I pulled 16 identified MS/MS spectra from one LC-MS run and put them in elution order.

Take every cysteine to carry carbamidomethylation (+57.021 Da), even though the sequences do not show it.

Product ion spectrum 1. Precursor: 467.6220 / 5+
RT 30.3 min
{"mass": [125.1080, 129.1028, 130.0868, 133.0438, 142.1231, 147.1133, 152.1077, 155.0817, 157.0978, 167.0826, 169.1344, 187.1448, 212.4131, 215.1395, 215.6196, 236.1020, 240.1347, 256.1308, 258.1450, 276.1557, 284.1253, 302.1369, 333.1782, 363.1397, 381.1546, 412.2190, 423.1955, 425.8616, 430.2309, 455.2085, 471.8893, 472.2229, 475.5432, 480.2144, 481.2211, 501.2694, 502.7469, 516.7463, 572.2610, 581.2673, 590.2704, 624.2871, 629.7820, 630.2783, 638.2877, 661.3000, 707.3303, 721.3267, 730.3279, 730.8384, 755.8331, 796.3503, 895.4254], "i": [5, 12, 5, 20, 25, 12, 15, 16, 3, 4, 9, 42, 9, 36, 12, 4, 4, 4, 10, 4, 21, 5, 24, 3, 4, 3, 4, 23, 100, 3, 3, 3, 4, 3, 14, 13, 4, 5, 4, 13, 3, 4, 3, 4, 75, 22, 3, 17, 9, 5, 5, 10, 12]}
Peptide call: LTPGYHGFHVHENPSCAPGEK (prob. 0.90)
Peak labels:
y1-H2O+: 129.10
y1-NH3+: 130.09
Imm-C(cam): 133.04
y1+: 147.11
internal PG: 155.08
a2+: 187.14
b2+: 215.14
y4++: 215.62
internal TPG: 256.13
y2-H2O+: 258.15
y2+: 276.16
internal PGE: 284.13
y3+: 333.18
internal HEN-H2O: 363.14
internal HEN: 381.15
y4-H2O+: 412.22
y8++: 423.20
y4+: 430.23
internal PGYH: 455.21
y9++: 480.21
y5+: 501.27
y6+: 661.30
y7-H2O+: 730.33
y14-NH3++: 796.35

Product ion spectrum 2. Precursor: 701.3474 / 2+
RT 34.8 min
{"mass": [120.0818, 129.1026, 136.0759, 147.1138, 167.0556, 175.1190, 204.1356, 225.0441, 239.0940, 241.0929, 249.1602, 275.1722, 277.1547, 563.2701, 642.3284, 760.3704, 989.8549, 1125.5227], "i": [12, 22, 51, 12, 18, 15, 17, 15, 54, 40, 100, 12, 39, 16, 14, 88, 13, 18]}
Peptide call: YILDHPECVAGK (prob. 0.90)
Peak labels:
y1-H2O+: 129.10
Imm-Y: 136.08
y1+: 147.11
y2+: 204.14
a2+: 249.16
y3+: 275.17
b2+: 277.15
y10++: 563.27
b5+: 642.33
y7+: 760.37

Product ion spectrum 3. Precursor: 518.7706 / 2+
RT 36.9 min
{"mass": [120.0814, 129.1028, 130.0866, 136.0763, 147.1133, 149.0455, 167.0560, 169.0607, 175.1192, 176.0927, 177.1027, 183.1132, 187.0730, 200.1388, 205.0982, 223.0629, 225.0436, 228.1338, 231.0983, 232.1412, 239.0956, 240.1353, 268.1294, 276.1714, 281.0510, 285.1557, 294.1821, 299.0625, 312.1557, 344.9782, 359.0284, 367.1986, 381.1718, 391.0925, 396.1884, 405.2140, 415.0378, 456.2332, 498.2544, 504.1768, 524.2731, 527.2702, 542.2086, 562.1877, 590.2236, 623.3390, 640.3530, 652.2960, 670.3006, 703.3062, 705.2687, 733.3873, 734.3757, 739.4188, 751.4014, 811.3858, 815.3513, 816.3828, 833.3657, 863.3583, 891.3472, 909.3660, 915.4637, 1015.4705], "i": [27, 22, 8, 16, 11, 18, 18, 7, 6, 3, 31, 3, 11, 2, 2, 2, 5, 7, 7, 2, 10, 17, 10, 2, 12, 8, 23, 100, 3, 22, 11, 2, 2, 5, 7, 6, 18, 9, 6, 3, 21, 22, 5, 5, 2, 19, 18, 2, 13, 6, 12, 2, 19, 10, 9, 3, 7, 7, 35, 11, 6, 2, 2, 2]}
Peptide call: EGVQVTEFK (prob. 0.99)
Peak labels:
Imm-F: 120.08
y1-H2O+: 129.10
y1-NH3+: 130.09
y1+: 147.11
b2-H2O+: 169.06
b2+: 187.07
b3-H2O+: 268.13
y2-H2O+: 276.17
internal GVQ: 285.16
y2+: 294.18
y6-H2O++: 367.20
b4-H2O+: 396.19
y3-H2O+: 405.21
y4+: 524.27
y5+: 623.34
y6-H2O+: 733.39
y6-NH3+: 734.38
y6+: 751.40

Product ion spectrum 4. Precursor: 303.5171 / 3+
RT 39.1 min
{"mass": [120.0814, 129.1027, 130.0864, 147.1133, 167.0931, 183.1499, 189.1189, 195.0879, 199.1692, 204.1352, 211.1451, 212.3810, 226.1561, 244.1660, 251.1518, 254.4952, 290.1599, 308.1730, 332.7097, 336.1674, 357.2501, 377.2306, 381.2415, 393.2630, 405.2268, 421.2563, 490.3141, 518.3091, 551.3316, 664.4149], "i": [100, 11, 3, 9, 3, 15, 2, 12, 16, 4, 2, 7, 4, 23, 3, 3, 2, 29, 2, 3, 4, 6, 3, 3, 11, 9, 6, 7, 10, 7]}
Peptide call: FPLGHLPK (prob. 0.99)
Peak labels:
Imm-F: 120.08
y1-H2O+: 129.10
y1-NH3+: 130.09
y1+: 147.11
internal GH-CO: 167.09
internal PL-CO: 183.15
internal GH: 195.09
internal PL: 211.15
y2-H2O+: 226.16
y2+: 244.17
internal HL: 251.15
y7+++: 254.50
internal LGH: 308.17
y6++: 332.71
y3+: 357.25
y7++: 381.24
internal PLGH: 405.23
internal LGHL: 421.26
internal PLGHL: 518.31
y5+: 551.33
y6+: 664.41

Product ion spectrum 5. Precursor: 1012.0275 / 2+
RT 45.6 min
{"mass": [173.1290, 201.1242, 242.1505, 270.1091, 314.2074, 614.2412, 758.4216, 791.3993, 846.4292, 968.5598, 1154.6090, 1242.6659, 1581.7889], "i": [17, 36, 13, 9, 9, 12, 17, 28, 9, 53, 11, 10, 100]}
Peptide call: TVLQPGDASGEPLPVTASQR (prob. 0.90)
Peak labels:
a2+: 173.13
b2+: 201.12
internal LQ: 242.15
internal PGD: 270.11
b3+: 314.21
y7+: 758.42
y16++: 791.40
y17-H2O++: 846.43
y9+: 968.56
y11+: 1154.61
y16+: 1581.79

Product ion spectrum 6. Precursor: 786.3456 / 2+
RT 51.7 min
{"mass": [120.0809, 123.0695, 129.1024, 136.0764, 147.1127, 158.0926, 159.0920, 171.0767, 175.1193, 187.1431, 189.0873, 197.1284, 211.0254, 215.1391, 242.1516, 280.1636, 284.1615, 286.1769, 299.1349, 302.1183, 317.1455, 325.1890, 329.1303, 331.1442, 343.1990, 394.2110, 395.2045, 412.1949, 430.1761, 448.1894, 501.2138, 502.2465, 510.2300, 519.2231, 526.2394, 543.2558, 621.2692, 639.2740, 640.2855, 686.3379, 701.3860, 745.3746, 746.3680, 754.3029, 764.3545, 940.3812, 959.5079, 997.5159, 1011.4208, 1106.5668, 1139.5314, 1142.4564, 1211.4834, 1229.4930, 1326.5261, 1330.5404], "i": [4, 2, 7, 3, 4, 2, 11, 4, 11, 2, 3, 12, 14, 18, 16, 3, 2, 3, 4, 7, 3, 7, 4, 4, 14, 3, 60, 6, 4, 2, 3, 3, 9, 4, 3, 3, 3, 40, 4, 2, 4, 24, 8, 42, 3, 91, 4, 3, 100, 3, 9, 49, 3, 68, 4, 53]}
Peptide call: GAITSMAWDEDGYR (prob. 0.99)
Peak labels:
Imm-Y: 136.08
y1-NH3+: 158.09
Imm-W: 159.09
internal TS-H2O: 171.08
y1+: 175.12
internal IT-CO: 187.14
internal TS: 189.09
internal IT-H2O: 197.13
internal IT: 215.14
b3+: 242.15
internal AIT: 286.18
b4-H2O+: 325.19
b4+: 343.20
y3+: 395.20
y4+: 510.23
b6-H2O+: 543.26
y5-H2O+: 621.27
y5+: 639.27
y6+: 754.30
y7+: 940.38
y8+: 1011.42
y9+: 1142.46
y10-H2O+: 1211.48
y10+: 1229.49
y11+: 1330.54

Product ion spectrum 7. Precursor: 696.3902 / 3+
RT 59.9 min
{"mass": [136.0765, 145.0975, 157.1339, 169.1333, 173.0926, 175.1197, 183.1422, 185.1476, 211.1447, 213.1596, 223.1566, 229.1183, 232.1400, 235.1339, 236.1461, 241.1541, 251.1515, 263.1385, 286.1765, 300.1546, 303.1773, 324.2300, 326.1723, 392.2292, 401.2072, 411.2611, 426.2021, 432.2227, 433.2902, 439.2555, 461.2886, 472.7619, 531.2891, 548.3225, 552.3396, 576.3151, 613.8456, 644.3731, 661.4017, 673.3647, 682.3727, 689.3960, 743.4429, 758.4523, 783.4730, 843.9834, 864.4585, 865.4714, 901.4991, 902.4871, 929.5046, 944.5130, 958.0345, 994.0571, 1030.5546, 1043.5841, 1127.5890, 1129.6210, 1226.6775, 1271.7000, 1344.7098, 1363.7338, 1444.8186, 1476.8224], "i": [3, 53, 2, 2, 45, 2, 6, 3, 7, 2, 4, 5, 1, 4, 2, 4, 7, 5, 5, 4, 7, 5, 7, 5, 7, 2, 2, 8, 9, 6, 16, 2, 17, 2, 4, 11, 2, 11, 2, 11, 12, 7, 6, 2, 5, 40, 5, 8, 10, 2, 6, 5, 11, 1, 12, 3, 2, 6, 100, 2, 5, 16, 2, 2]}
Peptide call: TALDPILHPVTGEVIVEAGR (prob. 0.99)
Peak labels:
a2+: 145.10
b2+: 173.09
y1+: 175.12
internal PI: 211.14
internal VI: 213.16
internal LH-CO: 223.16
internal LD: 229.12
y2+: 232.14
internal LH: 251.15
b3+: 286.18
internal ALD: 300.15
y3+: 303.18
internal PIL: 324.23
internal LDP: 326.17
b4+: 401.21
y4+: 432.22
internal LDPI: 439.26
internal PILH: 461.29
y5+: 531.29
y12++: 613.85
y6+: 644.37
y13-H2O++: 673.36
y13++: 682.37
y7+: 743.44
y16++: 843.98
y17++: 901.50
y9+: 929.50
y18++: 958.03
y10+: 1030.55
y11+: 1129.62
y12+: 1226.68
b13+: 1344.71
y13+: 1363.73
y14+: 1476.82

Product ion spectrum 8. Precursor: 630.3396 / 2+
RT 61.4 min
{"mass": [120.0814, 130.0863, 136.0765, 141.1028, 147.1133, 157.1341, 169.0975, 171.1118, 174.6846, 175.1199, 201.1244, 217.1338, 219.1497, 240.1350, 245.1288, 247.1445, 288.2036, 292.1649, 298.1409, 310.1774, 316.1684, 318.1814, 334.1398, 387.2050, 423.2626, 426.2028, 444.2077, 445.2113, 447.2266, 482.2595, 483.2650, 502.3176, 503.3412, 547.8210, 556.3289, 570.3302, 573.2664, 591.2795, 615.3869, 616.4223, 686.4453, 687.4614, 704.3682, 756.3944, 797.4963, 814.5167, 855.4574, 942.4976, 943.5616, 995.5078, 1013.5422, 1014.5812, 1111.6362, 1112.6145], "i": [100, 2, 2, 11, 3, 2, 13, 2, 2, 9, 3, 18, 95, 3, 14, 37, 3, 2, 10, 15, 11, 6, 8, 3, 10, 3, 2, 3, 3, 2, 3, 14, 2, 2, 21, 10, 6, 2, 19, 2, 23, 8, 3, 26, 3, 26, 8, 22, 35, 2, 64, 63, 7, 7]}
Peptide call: FVASVGEFLYK (prob. 0.99)
Peak labels:
Imm-F: 120.08
y1-NH3+: 130.09
Imm-Y: 136.08
y1+: 147.11
internal VA: 171.11
a2+: 219.15
b2+: 247.14
y2-H2O+: 292.16
y2+: 310.18
b3+: 318.18
internal GEF: 334.14
b4-H2O+: 387.21
y3+: 423.26
internal GEFL: 447.23
y4+: 570.33
y6+: 756.39
y7+: 855.46
y8+: 942.50
y9+: 1013.54
Likely interfering peptide: FPAEQALTILR, 2+, precursor 629.86. Ions: y1+ 175.12, b2+ 245.13, y2+ 288.20, b3+ 316.17, b4+ 445.21, b5+ 573.27, y7+ 814.52, y8+ 943.56

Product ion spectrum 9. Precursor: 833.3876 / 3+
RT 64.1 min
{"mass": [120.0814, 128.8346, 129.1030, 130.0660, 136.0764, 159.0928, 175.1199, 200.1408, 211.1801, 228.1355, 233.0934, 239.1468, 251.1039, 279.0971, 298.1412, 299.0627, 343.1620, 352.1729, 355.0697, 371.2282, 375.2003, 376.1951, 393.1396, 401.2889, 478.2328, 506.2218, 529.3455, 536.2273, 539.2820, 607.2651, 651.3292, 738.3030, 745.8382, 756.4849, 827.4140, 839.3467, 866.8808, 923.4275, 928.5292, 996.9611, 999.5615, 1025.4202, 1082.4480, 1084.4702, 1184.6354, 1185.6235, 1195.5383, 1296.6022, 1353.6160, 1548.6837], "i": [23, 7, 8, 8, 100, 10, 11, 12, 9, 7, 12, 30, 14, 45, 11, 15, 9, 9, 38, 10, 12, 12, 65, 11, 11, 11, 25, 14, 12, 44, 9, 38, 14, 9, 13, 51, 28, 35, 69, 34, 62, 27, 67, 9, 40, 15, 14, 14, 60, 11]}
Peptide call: YDNLFINAGHGTLGWTMACGSGR (prob. 0.99)
Peak labels:
Imm-F: 120.08
Imm-Y: 136.08
Imm-W: 159.09
y1+: 175.12
internal NL-CO: 200.14
internal NL: 228.14
internal TM: 233.09
a2+: 251.10
b2+: 279.10
internal DNL: 343.16
internal NLF: 375.20
y4+: 376.20
b3+: 393.14
a4+: 478.23
b4+: 506.22
y5+: 536.23
y6+: 607.27
y7+: 738.30
y14++: 745.84
y8+: 839.35
y17++: 866.88
y18++: 923.43
y19++: 996.96
y9+: 1025.42
y10+: 1082.45
y11+: 1195.54
y12+: 1296.60
y13+: 1353.62

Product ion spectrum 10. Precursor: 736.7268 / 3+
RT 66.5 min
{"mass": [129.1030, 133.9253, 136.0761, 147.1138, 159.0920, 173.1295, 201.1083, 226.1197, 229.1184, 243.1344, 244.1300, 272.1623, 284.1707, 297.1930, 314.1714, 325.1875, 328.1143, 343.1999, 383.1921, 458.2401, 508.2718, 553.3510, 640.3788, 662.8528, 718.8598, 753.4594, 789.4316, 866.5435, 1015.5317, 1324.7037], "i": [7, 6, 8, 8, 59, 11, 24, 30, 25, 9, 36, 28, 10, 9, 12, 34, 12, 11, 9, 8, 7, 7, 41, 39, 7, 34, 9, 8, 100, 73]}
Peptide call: AATVVEIAEPDDMLLSGVIHK (prob. 0.90)
Peak labels:
y1-H2O+: 129.10
y1+: 147.11
b3-H2O+: 226.12
internal VE: 229.12
internal EI: 243.13
b3+: 244.13
internal ATV: 272.16
y2+: 284.17
internal EIA: 314.17
b4-H2O+: 325.19
internal PDD: 328.11
b4+: 343.20
y5+: 553.35
y6+: 640.38
y12++: 662.85
y13-NH3++: 718.86
y7+: 753.46
y8+: 866.54
y12+: 1324.70

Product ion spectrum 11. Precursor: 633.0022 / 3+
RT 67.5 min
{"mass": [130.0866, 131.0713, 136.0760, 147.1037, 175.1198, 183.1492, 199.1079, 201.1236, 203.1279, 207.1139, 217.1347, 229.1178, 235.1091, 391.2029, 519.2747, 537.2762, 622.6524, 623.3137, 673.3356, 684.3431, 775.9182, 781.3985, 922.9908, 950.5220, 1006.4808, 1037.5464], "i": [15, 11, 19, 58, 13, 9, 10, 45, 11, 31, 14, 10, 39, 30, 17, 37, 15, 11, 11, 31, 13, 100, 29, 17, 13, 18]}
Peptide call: AYLPLGTTEGLPFYAQR (prob. 0.90)
Peak labels:
Imm-Y: 136.08
y1+: 175.12
a2+: 207.11
b2+: 235.11
y6++: 391.20
y4+: 537.28
y5+: 684.34
y6+: 781.40

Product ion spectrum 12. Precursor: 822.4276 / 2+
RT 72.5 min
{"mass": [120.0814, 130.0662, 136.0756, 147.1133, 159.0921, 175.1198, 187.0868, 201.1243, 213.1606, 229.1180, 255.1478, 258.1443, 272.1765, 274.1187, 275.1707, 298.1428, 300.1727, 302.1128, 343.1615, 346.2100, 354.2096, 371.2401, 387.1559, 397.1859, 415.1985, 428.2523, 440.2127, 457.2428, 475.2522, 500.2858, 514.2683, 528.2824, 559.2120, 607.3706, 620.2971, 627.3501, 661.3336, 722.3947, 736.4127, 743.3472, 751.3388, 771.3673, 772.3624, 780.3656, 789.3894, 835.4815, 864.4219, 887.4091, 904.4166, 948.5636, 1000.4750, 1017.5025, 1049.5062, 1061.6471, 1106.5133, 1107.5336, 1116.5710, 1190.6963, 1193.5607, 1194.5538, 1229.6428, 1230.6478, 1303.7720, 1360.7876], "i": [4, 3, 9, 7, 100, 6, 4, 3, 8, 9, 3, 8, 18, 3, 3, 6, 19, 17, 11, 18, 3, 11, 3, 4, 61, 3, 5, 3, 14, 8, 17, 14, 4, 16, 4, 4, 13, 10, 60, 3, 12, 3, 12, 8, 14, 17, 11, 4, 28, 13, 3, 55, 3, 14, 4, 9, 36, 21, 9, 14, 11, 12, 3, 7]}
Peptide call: IDWLVLDQWEAQK (prob. 0.99)
Peak labels:
y1+: 147.11
Imm-W: 159.09
a2+: 201.12
internal LV: 213.16
b2+: 229.12
y2-NH3+: 258.14
internal WL-CO: 272.18
internal DW-CO: 274.12
y2+: 275.17
internal WL: 300.17
internal DW: 302.11
y3+: 346.21
b3-H2O+: 397.19
b3+: 415.20
y4-H2O+: 457.24
y4+: 475.25
a4+: 500.29
internal DWLV: 514.27
b4+: 528.28
internal DQWE: 559.21
b5+: 627.35
y5+: 661.33
y6-NH3+: 772.36
y6+: 789.39
y7+: 904.42
y8-NH3+: 1000.48
y8+: 1017.50
y9+: 1116.57
Likely interfering peptide: WMSLISPAAEAISGNALMTQSER, 3+, precursor 821.74. Ions: y1+ 175.12, y5+ 620.30, y6+ 751.34, y7+ 864.42, y9+ 1049.51, y11+ 1193.56

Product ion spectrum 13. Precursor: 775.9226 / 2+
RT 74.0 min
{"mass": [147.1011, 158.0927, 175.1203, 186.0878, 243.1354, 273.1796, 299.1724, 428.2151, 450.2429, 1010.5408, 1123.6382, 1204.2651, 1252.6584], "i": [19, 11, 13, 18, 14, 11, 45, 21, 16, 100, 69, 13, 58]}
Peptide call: NALEIGNYLIAGFR (prob. 0.90)
Peak labels:
a2+: 158.09
y1+: 175.12
b2+: 186.09
internal LE: 243.14
b3+: 299.17
b4+: 428.22
y4+: 450.24
y9+: 1010.54
y10+: 1123.64
y11+: 1252.66

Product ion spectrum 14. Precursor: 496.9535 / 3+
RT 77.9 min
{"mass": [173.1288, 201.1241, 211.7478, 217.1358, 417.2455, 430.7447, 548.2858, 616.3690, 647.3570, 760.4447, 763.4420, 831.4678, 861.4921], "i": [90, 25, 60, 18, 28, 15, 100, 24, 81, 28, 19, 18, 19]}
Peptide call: TVSLGSLALVMLER (prob. 0.90)
Peak labels:
a2+: 173.13
b2+: 201.12
y3+: 417.25
y4+: 548.29
y5+: 647.36
y6+: 760.44
y7+: 831.47

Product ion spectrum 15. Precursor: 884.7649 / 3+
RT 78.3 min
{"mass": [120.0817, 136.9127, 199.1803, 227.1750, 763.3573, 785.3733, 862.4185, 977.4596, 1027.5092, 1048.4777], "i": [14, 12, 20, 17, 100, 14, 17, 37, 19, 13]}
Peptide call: ILEPTDTWAIFDTTADVPAMMGTR (prob. 0.90)
Peak labels:
Imm-F: 120.08
a2+: 199.18
b2+: 227.18
y7+: 763.36
y8+: 862.42
y9+: 977.46
b9+: 1027.51
y10+: 1048.48

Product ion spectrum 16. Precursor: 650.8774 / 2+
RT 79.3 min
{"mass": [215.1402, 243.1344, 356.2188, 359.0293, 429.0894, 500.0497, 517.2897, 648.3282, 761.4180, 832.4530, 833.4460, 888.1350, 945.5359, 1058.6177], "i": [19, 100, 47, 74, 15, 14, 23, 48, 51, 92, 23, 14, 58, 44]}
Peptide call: IELLALMWVGR (prob. 0.99)
Peak labels:
a2+: 215.14
b2+: 243.13
b3+: 356.22
y4+: 517.29
y5+: 648.33
y6+: 761.42
y7+: 832.45
y8+: 945.54
y9+: 1058.62

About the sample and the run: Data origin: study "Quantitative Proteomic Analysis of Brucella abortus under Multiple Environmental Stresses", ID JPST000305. Taxonomy: Brucella abortus. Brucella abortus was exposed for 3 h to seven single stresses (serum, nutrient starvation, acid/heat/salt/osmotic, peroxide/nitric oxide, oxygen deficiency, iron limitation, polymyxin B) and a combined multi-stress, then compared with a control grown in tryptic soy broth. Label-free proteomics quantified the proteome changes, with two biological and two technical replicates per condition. Experimental condition: strain: 104-M; material: cells. Proteins were proteolysed with trypsin. Recorded on Q Exactive.